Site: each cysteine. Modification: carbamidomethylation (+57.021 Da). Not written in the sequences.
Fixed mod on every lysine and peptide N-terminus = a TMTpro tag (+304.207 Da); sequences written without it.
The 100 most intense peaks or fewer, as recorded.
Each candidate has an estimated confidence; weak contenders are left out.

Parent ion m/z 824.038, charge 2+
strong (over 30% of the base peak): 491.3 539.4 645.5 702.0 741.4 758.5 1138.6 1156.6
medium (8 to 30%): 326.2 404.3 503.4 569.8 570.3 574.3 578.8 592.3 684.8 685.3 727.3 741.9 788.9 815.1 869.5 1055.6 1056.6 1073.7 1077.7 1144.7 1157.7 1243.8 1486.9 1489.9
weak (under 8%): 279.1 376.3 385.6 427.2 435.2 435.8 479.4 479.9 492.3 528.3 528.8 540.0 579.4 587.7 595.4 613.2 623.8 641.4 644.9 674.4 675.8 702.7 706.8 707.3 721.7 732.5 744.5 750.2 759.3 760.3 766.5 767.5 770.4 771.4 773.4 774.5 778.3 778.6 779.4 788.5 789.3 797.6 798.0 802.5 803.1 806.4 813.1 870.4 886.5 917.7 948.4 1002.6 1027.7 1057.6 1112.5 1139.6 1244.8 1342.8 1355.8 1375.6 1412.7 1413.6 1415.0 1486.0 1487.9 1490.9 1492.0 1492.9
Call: VVAAKPDLIL [99%]
Elemental formula: C65[13C]14H137N13[15N]4O19 | Calculated mass: 1646.0628 Da | Matched intensity: 37% | Protein match: Iron(III) dicitrate transport system, periplasmic iron-binding protein FecB (KY5_3421, A0A291Q9R6) | Protein positions: 128-137 | Organism: Streptomyces formicae | Residues the ladder does not order: P6-L8
Peak labels: 376.3 [a1] | 404.3 [b1] | 503.4 [b2] | 539.4 [b5++] | 570.3 [y5] | 574.3 [b3] | 645.5 [b4] | 702.0 [b8++] | 758.5 [b9++] | 815.1 [p-H2O++] | 1002.6 [y6] | 1073.7 [y7] | 1077.7 [b5] | 1144.7 [y8] | 1243.8 [y9] | 1244.8 [y9 13C]

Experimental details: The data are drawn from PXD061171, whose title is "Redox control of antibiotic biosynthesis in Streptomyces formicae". Sample source (organism): Streptomyces formicae. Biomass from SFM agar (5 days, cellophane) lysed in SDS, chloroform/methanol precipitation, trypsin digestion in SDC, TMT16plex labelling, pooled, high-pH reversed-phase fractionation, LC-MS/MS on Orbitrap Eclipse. Experimental condition: material: whole-cell biomass; medium: SFM agar; time: 5 days growth. The proteins had been digested by trypsin. Spectra from Orbitrap Eclipse, fragmentation method CID. Fragments were measured at unit resolution, so match them within 0.5 m/z.